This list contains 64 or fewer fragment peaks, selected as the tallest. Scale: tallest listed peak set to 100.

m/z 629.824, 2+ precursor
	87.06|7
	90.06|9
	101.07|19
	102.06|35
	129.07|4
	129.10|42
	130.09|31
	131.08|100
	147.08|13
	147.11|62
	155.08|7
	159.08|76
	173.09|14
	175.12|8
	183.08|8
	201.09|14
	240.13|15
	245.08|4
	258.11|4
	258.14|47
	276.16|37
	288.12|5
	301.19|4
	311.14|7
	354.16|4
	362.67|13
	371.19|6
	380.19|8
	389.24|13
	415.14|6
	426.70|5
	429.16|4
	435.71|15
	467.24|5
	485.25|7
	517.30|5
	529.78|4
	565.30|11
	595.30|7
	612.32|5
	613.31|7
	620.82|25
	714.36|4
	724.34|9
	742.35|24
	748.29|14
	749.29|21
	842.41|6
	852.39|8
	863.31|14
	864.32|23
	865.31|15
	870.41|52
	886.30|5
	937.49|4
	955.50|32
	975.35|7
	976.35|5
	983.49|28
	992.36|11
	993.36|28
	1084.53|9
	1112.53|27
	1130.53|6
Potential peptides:
1. EAQRQEQIEK	almost certain, 99%
Modified residues: none | Matched intensity: 59% | Cleavages seen: 8 of 9 | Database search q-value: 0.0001 | Protein: Lysosome-Related Organelle protein (lro-1, Q23179) | Position in protein: 153-162 | Precursor neutral mass: 1257.633 Da | Residues the ladder does not order: Q3-R4
Matched peaks:
  101.07 Imm-Q
  102.06 a1
  129.10 y1-H2O
  130.09 y1-NH3
  147.11 y1
  173.09 a2
  183.08 b2-H2O
  201.09 b2
  258.11 int QE
  258.14 y2-H2O
  276.16 y2
  311.14 b3-H2O
  362.67 b6-H2O++
  389.24 y3
  426.70 b7-H2O++
  435.71 b7++
  467.24 b4-H2O
  485.25 b4
  517.30 y4
  529.78 y8++
  565.30 y9++
  595.30 b5-H2O
  613.31 b5
  620.82 precursor-H2O++
  714.36 a6
  724.34 b6-H2O
  742.35 b6
  842.41 a7
  852.39 b7-H2O
  870.41 b7
  955.50 a8
  983.49 b8
  1084.53 a9
  1112.53 b9

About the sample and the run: Species in the dataset: Caenorhabditis elegans and Homo sapiens. Protein cleavage by trypsin. Instrument: Q Exactive HF; fragmentation: HCD.